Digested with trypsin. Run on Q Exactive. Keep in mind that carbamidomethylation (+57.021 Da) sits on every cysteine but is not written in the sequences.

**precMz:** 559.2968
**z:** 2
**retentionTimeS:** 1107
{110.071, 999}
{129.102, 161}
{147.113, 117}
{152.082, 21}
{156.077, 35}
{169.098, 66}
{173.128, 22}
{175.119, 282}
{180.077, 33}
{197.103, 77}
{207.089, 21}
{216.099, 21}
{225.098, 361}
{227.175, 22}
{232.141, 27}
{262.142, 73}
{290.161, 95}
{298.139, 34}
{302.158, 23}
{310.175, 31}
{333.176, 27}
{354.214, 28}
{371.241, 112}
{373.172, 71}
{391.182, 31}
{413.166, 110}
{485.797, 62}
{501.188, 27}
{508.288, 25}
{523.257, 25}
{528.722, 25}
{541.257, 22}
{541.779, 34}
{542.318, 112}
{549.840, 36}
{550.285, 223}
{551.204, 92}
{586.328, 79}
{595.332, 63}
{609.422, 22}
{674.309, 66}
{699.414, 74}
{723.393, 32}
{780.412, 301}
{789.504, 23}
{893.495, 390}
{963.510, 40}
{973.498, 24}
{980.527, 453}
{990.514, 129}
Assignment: HSLGQSHPVR
Estimated confidence: 0.70
Alternative assignments: HSIGQSHPVR, 0.25
Precursor neutral mass: 1116.579 Da
Annotation under the best match:
- y1 +R, 175.12
- y3 +PV, 371.24
- y5 +SH, 595.33
- y6 +Q, 723.39
- y7 +G, 780.41
- y8 +L, 893.50
- y9 +S, 980.53
- b2 +HS, 225.10
- y3-NH3, 354.21
- y9-NH3, 963.51
- b2-H2O, 207.09
- a2, 197.10
- internal QS, 216.10
- immonium H, 110.07